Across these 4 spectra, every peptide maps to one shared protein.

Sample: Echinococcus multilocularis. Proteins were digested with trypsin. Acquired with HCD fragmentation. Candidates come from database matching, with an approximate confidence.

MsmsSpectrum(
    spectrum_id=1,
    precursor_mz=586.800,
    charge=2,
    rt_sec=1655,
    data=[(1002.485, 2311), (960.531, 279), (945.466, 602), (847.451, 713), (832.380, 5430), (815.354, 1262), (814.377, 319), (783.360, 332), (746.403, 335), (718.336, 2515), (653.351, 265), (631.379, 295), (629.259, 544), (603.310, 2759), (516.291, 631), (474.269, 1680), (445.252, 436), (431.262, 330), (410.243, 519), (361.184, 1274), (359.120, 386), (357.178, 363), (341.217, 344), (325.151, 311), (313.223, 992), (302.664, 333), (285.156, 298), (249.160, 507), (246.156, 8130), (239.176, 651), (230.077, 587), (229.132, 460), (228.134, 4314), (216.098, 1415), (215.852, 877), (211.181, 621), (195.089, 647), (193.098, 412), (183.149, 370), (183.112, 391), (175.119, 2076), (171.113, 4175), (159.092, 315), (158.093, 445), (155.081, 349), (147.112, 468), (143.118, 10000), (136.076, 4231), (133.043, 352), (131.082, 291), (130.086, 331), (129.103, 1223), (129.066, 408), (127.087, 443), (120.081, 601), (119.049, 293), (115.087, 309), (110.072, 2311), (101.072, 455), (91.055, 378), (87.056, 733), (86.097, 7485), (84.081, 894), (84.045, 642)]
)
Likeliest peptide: GLGLNDELDAR - 99%
Labelled peaks: 175.12 is y1, 246.16 is y2, 361.18 is y3, 474.27 is y4, 603.31 is y5, 718.34 is y6, 832.38 is y7, 945.47 is y8, 1002.49 is y9, 171.11 is b2, 228.13 is b3, 341.22 is b4, 158.09 is y1-17, 229.13 is y2-17, 814.38 is y7-18, 815.35 is y7-17, 143.12 is a2, 313.22 is a4, 230.08 is internal ND, 285.16 is internal GLN, 359.12 is internal NDE, 84.05 is E-18 immonium, 86.10 is L/I immonium, 87.06 is N immonium

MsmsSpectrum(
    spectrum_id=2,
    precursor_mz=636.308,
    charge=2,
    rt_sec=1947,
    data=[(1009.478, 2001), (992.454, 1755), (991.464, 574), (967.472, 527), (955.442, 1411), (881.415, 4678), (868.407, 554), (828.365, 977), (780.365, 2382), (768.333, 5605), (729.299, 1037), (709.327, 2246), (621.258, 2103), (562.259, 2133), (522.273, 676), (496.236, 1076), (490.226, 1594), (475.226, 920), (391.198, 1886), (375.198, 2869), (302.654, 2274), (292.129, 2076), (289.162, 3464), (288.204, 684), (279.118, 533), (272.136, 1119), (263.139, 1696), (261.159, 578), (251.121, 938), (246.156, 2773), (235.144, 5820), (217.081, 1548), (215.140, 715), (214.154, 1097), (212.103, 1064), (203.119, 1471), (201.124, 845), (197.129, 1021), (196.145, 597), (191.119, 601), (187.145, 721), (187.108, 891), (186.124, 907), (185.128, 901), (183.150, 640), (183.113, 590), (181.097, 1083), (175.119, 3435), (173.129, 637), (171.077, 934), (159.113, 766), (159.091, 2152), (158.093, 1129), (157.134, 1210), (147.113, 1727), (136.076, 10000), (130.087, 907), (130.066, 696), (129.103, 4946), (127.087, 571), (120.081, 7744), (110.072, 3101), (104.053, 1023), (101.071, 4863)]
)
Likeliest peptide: VYQLFMDEAR - 99%
Labelled peaks: 175.12 is y1, 246.16 is y2, 375.20 is y3, 490.23 is y4, 768.33 is y6, 881.42 is y7, 1009.48 is y8, 263.14 is b2, 391.20 is b3, 158.09 is y1-17, 991.46 is y8-18, 992.45 is y8-17, 496.24 is y8-18^2+, 235.14 is a2, 251.12 is internal FM-28, 261.16 is internal LF, 279.12 is internal FM, 292.13 is internal YQ, 101.07 is Q immonium, 104.05 is M immonium, 120.08 is F immonium, 136.08 is Y immonium
Looks chimeric with: FTGHNGDVLSVAFSADNR (3+), giving 289.16 is y2, 475.23 is y4, 562.26 is y5, 709.33 is y6, 729.30 is b7, 780.37 is y7, 828.37 is b8

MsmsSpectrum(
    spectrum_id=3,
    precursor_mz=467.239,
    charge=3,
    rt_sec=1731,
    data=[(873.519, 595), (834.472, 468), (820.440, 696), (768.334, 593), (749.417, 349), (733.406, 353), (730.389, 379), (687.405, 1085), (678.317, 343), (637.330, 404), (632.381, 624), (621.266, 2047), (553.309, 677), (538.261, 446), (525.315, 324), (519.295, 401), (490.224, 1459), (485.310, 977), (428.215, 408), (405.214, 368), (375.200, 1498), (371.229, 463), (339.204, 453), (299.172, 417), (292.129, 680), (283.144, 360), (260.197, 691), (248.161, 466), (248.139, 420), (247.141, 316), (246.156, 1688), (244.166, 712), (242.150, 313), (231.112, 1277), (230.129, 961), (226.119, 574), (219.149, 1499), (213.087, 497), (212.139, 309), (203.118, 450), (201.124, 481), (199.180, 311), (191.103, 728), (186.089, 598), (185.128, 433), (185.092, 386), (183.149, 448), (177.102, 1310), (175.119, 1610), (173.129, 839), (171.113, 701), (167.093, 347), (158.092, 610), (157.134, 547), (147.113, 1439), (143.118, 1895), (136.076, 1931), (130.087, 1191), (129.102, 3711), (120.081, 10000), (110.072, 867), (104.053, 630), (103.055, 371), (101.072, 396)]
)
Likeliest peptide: KVYQLFMDEAR - 99%
Labelled peaks: 175.12 is y1, 246.16 is y2, 375.20 is y3, 490.22 is y4, 621.27 is y5, 768.33 is y6, 519.30 is b4, 632.38 is b5, 158.09 is y1-17, 405.21 is internal YQL, 101.07 is Q immonium, 104.05 is M immonium, 120.08 is F immonium, 136.08 is Y immonium

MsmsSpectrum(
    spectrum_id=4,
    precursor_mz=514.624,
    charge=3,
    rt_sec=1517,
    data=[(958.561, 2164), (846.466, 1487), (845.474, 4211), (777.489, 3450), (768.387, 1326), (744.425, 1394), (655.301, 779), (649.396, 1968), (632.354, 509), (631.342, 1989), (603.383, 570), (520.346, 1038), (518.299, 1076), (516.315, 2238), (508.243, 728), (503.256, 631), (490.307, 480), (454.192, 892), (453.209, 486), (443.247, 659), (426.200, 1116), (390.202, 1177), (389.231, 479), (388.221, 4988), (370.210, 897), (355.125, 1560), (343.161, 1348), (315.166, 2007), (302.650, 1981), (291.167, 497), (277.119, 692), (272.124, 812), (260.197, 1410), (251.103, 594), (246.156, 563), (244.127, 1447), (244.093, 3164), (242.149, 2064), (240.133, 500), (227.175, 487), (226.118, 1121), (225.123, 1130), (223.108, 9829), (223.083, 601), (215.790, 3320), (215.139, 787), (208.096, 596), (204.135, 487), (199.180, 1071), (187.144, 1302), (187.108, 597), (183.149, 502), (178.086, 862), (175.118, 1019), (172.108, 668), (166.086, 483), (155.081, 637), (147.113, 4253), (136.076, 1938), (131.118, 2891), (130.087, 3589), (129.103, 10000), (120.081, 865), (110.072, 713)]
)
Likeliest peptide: IQAGDVITIDKPSGK - 99%
Labelled peaks: 147.11 is y1, 204.14 is y2, 291.17 is y3, 388.22 is y4, 516.32 is y5, 631.34 is y6, 744.43 is y7, 845.47 is y8, 958.56 is y9, 242.15 is b2, 370.21 is b4, 129.10 is y1-18, 130.09 is y1-17, 187.11 is y2-17, 225.12 is b2-17, 244.09 is internal AGD, 272.12 is internal GDV, 343.16 is internal AGDV, 443.25 is internal ITID
Looks chimeric with: SYKEFLIK (2+), giving 251.10 is b2, 260.20 is y2, 508.24 is b4, 520.35 is y4, 649.40 is y5, 777.49 is y6

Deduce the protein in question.
RuvB-like helicase (EmuJ_000332300, A0A068Y0G5).

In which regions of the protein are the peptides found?
GLGLNDELDAR (30-40), IQAGDVITIDKPSGK (187-201), KVYQLFMDEAR (428-438), VYQLFMDEAR (429-438).

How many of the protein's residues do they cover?
37 of 472 residues covered (8%).